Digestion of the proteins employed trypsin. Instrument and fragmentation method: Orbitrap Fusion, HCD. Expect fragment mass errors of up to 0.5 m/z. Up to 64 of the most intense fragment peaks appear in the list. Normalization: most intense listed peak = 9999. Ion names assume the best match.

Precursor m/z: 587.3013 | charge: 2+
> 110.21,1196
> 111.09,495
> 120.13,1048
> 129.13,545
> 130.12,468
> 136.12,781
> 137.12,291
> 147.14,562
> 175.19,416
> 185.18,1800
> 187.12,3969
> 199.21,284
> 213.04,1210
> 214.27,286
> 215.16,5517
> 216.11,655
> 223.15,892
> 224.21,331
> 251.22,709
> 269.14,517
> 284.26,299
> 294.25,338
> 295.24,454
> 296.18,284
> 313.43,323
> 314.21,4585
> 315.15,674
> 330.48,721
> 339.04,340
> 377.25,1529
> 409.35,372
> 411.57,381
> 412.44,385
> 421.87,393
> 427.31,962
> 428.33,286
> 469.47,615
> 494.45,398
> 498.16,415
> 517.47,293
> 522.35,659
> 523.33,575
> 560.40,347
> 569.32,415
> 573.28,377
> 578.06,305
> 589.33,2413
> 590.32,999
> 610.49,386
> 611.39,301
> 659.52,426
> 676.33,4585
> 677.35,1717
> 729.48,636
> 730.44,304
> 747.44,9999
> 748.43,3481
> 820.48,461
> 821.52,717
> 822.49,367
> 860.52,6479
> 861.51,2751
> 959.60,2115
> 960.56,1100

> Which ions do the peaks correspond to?
y1 175.19
a2 187.12
b2 215.16
y5^2 295.24
b3 314.21
y3 377.25
b4-H2O 409.35
b4 427.31
b4 isotope 428.33
y5 589.33
y5 isotope 590.32
y6 676.33
y6 isotope 677.35
y7-H2O 729.48
y7 747.44
y7 isotope 748.43
y8 860.52
y8 isotope 861.51
y9 959.60
y9 isotope 960.56

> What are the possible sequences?
DVVIASPDAMR (99%)

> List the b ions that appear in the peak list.
b2, b3 and b4.

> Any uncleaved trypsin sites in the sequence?
No site was missed.

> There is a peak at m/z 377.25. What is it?
Assignment for m/z 377.25: y3, i.e. the last 3 residues (AMR), charge 1+.

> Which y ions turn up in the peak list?
y1, y3, y5, y6, y7, y8 and y9.